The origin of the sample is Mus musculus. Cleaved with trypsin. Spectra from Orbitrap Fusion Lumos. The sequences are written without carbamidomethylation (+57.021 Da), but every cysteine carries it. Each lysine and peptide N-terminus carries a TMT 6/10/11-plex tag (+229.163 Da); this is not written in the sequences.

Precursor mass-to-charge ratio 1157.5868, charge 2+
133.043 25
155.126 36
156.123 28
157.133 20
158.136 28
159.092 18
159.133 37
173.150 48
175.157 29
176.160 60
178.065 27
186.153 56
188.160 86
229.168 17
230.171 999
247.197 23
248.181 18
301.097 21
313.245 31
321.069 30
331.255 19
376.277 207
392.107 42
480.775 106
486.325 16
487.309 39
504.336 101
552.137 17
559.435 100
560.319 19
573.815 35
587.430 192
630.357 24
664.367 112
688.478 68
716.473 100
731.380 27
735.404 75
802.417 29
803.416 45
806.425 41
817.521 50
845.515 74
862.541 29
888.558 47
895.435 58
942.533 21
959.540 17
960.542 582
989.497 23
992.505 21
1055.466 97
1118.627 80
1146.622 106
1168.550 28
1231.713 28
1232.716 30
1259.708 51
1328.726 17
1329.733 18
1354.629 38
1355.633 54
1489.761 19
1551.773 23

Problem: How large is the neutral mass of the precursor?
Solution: 2313.159 Da, which is the difference m/z − 1.00728 multiplied by 2.

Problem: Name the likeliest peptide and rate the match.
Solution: KEEDWICCACQK
Confidence: high, 99%
Other possibilities: none

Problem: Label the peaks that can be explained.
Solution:
ion	m/z
immonium C(cam)	133.043
immonium W	159.092
intact tag	230.171
int CC	321.069
y1	376.277
int CCA	392.107
y2-H2O	486.325
y2-NH3	487.309
y2	504.336
int CCAC	552.137
a1	559.435
b1	587.430
b6++	630.357
y3	664.367
a2	688.478
b2	716.473
y4	735.404
a3	817.521
b3	845.515
y5	895.435
b4-H2O	942.533
b4	960.542
y6	1055.466
a5	1118.627
b5	1146.622
y7	1168.550
a6	1231.713
a6 13C	1232.716
b6	1259.708
y8	1354.629
y8 13C	1355.633